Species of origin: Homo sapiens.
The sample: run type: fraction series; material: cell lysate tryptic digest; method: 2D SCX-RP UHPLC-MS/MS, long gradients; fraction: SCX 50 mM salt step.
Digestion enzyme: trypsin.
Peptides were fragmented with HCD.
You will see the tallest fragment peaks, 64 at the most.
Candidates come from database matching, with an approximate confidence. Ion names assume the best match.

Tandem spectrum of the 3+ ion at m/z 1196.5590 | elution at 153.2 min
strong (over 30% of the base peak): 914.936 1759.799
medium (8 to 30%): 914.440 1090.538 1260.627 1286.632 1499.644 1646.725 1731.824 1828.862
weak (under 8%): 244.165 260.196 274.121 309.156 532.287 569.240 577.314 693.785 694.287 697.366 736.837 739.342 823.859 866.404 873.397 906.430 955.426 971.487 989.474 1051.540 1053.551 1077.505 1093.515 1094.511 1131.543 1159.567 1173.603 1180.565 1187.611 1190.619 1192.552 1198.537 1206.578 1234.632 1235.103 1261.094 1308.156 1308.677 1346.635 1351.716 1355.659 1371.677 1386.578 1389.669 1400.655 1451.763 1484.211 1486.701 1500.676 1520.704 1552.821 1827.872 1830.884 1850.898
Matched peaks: 260.196: y2 +LK; 989.474: y8; 1090.538: y9 +T; 1260.627: y11 +GL; 1389.669: y12 +Q(deam); 1520.704: y13 +M; 1731.824: y15 +PN; 866.404: y15²⁺; 1828.862: y16 +P; 914.936: y16²⁺; 971.487: y17²⁺ +L; 1484.211: y26²⁺; 274.121: b2 +LC(cam); 1386.578: b12; 693.785: b12²⁺; 1499.644: b13 +I; 1646.725: b14 +F; 823.859: b14²⁺; 1759.799: b15 +L; 1371.677: y12-H2O; 906.430: y16-NH3²⁺; 309.156: int(PPN); 569.240: int(PPNMQ(deam)); 694.287: b12²⁺+i
Suggested sequence: LC(cam)SEMEELAEHGIFLPPNMQ(deam)GLTDDQIEELK (confidence 0.90)
Theoretical neutral mass: 3586.6517 Da | Matched intensity: 59% | Taxon: Homo sapiens | Precursor neutral mass: 3586.655 Da | Stretches of unproven order: L1-C2, S3-M5, E6-G12, P17-N18, G21-L22, D24-E29, L30-K31